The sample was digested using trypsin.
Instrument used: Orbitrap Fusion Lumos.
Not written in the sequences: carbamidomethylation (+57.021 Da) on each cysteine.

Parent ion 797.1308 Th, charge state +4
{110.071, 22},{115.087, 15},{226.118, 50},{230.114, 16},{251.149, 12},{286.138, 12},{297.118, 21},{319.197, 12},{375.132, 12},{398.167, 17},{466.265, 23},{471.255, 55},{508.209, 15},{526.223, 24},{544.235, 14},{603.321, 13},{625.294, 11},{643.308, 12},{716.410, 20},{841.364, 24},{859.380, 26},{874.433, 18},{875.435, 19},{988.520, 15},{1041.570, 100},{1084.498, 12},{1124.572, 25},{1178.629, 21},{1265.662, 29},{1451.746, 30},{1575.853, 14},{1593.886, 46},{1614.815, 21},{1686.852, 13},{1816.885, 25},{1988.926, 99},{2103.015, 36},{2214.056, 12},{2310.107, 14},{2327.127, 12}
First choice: EGQTQVDTPQIGDMAYWSHPIDLHFATK
Reliability: very high
Molecular formula: C142H209N37O45S; Calculated monoisotopic mass: 3184.4924 Da; Mass error: +0.5 ppm; Bonds covered: 15 of 27; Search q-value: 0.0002; Precursor neutral mass: 3184.494 Da
Assignments: 1041.570 is y9, 1988.926 is y17, 226.118 is PQ internal, 1451.746 is y12, 1265.662 is y11, 859.380 is b8, 1816.885 is y15, 526.223 is b5-H2O, 841.364 is b8-H2O, 466.265 is y4, 110.071 is immonium H, 1614.815 is y13, 297.118 is b3-H2O, 1178.629 is y10, 716.410 is y6, 398.167 is b4-H2O, 230.114 is QT internal, 2310.107 is y20-NH3, 544.235 is b5, 603.321 is y5, 643.308 is b6, 1084.498 is b10, 286.138 is IGD internal, 251.149 is LH internal, 2327.127 is y20, 375.132 is GDMA internal, 319.197 is y3, 625.294 is b6-H2O